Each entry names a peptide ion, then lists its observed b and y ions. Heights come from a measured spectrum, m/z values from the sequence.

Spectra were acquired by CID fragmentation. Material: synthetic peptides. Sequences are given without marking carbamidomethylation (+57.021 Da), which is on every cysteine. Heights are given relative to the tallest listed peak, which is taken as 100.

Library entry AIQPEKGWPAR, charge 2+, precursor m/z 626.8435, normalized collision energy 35
175.119=1% "y1"
185.128=4% "b2"
246.156=1% "y2"
313.187=10% "b3"
334.192=1% "b6++"
343.209=11% "y3"
357.706=2% "y6++"
410.240=1% "b4"
422.227=1% "y7++"
470.754=34% "y8++"
504.269=1% "b9++"
529.288=4% "y4"
539.282=2% "b5"
539.788=2% "b10++"
586.310=17% "y5"
591.325=7% "y10++"
667.377=1% "b6"
714.405=10% "y6"
724.399=2% "b7"
843.447=2% "y7"
910.478=7% "b8"
940.500=100% "y8"
1007.531=1% "b9"
1068.558=5% "y9"
1078.568=4% "b10"

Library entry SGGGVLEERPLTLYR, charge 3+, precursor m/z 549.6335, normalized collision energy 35
175.119=1% "y1"
202.082=1% "b3"
226.137=1% "y3++"
259.104=3% "b4"
333.203=1% "y5++"
338.182=1% "y2"
358.172=18% "b5"
381.729=2% "y6++"
443.225=5% "b9++"
451.266=2% "y3"
459.780=6% "y7++"
471.256=6% "b6"
491.751=1% "b10++"
524.301=13% "y8++"
588.822=27% "y9++"
600.299=1% "b7"
645.364=100% "y10++"
655.359=1% "b13++"
665.398=1% "y5"
694.898=10% "y11++"
723.409=11% "y12++"
729.341=1% "b8"
736.891=4% "b14++"
751.920=28% "y13++"
762.451=4% "y6"
780.431=6% "y14++"
885.442=1% "b9"
918.552=1% "y7"
982.495=1% "b10"
1196.627=1% "b12"

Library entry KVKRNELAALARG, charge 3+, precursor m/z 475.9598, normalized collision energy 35
152.092=1% "y3++"
208.634=1% "y4++"
228.171=3% "b2"
232.140=1% "y2"
244.153=2% "y5++"
279.672=1% "y6++"
303.178=14% "y3"
313.708=3% "b5++"
336.214=1% "y7++"
356.266=3% "b3"
378.230=15% "b6++"
416.262=29% "y4"
434.772=38% "b7++"
457.756=11% "y9++"
470.290=36% "b8++"
487.299=58% "y5"
505.809=21% "b9++"
512.367=1% "b4"
535.807=16% "y10++"
558.336=79% "y6"
562.351=11% "b10++"
597.870=5% "b11++"
599.854=79% "y11++"
626.410=1% "b5"
649.389=100% "y12++"
671.420=17% "y7"
755.452=1% "b6"
800.462=1% "y8"
868.536=2% "b7"
914.505=2% "y9"
939.573=1% "b8"
1010.611=1% "b9"
1070.607=1% "y10"
1123.695=1% "b10"

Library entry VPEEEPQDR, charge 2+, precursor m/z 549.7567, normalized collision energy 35
175.119=7% "y1"
197.128=7% "b2"
258.132=8% "y4++"
290.146=6% "y2"
322.654=1% "y5++"
326.171=9% "b3"
387.175=1% "y6++"
418.204=3% "y3"
455.214=13% "b4"
515.257=100% "y4"
584.256=30% "b5"
644.300=41% "y5"
681.309=1% "b6"
773.342=62% "y6"
809.368=2% "b7"
902.385=66% "y7"
924.395=12% "b8"
999.438=13% "y8"

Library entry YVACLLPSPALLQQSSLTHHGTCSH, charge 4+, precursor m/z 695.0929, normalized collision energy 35
233.427=2% "y6+++"
243.109=1% "y2"
263.139=9% "b2"
279.114=1% "y7+++"
281.108=1% "y5++"
334.176=3% "b3"
403.139=2% "y3"
408.512=1% "y11+++"
418.167=1% "y7++"
451.198=1% "y12+++"
494.207=6% "b4"
504.187=2% "y4"
525.233=2% "y9++"
531.579=3% "y14+++"
561.209=3% "y5"
568.749=5% "y10++"
569.274=2% "y15+++"
607.291=14% "b5"
612.265=12% "y11++"
625.304=22% "y17+++"
654.315=6% "y18+++"
676.294=25% "y12++"
686.666=100% "y19+++"
698.267=1% "y6"
720.375=17% "b6"
739.721=1% "b20+++"
740.323=10% "y13++"
762.055=2% "y21+++"
792.411=1% "b22+++"
796.865=13% "y14++"
815.398=9% "y22+++"
817.428=2% "b7"
835.326=4% "y7"
845.754=4% "b23+++"
853.407=6% "y15++"
874.765=1% "b24+++"
888.926=4% "y16++"
904.460=4% "b8"
937.452=19% "y17++"
980.968=3% "y18++"
1001.512=1% "b9"
1040.548=1% "b19++"
1072.550=5% "b10"
1136.490=1% "y10"
1137.589=1% "b21++"
1142.579=12% "y21++"
1185.634=3% "b11"
1188.112=3% "b22++"
1222.594=1% "y22++"
1258.113=1% "y23++"
1268.128=1% "b23++"
1298.718=1% "b12"
1307.647=1% "y24++"
1479.639=1% "y13"

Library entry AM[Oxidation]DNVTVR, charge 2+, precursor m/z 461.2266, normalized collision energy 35
175.119=11% "y1"
219.080=13% "b2"
237.655=1% "y4++"
274.187=10% "y2"
334.107=7% "b3"
352.190=1% "y6++"
375.235=49% "y3"
425.708=20% "y7++"
448.150=7% "b4"
474.303=11% "y4"
547.218=20% "b5"
588.346=15% "y5"
648.266=3% "b6"
703.373=100% "y6"
747.334=5% "b7"
850.409=1% "y7"

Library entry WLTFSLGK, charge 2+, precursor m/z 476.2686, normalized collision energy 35
147.113=1% "y1"
204.134=5% "y2"
276.163=1% "y5++"
300.171=31% "b2"
317.218=2% "y3"
326.687=1% "y6++"
383.229=1% "y7++"
401.218=5% "b3"
404.250=2% "y4"
548.287=1% "b4"
551.319=9% "y5"
635.319=1% "b5"
652.366=100% "y6"
748.403=1% "b6"
765.451=7% "y7"
805.424=1% "b7"